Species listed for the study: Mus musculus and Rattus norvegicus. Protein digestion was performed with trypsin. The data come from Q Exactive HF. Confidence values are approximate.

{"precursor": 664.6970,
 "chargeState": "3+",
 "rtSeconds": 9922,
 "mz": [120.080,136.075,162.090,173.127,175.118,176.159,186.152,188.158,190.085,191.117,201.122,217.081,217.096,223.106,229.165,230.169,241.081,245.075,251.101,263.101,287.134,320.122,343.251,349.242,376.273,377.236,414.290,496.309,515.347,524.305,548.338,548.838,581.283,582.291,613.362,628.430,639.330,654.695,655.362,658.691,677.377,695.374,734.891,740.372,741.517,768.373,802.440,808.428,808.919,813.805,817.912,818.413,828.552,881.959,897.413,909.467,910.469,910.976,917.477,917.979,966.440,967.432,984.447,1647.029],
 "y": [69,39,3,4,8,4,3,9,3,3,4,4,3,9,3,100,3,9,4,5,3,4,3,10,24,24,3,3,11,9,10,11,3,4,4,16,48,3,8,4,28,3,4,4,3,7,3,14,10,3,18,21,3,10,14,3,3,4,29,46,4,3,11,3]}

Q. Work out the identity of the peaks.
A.
m/z 376.273: y1
m/z 548.338: y7++
m/z 677.377: y9++
m/z 734.891: y10++
m/z 808.428: y11++
m/z 377.236: b1
m/z 524.305: b2
m/z 639.330: b3
m/z 768.373: b4
m/z 897.413: b5
m/z 984.447: b6
m/z 515.347: y2-NH3
m/z 628.430: y3-NH3
m/z 741.517: y4-NH3
m/z 828.552: y5-NH3
m/z 966.440: b6-H2O
m/z 349.242: a1
m/z 496.309: a2
m/z 658.691: parent-H2O+++
m/z 173.127: int(SL-CO)
m/z 201.122: int(SL)
m/z 217.081: int(ES)
m/z 223.106: int(SY-CO)
m/z 245.075: int(DE)
m/z 251.101: int(SY)
m/z 263.101: int(FD)
m/z 120.080: imm F
m/z 136.075: imm Y
m/z 230.169: whole tag
m/z 548.838: y7++ isotope

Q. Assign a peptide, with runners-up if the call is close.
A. (tmt)-FFDEESYSLLRK(tmt), probability 99%

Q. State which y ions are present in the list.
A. y1, y7, y9, y10 and y11.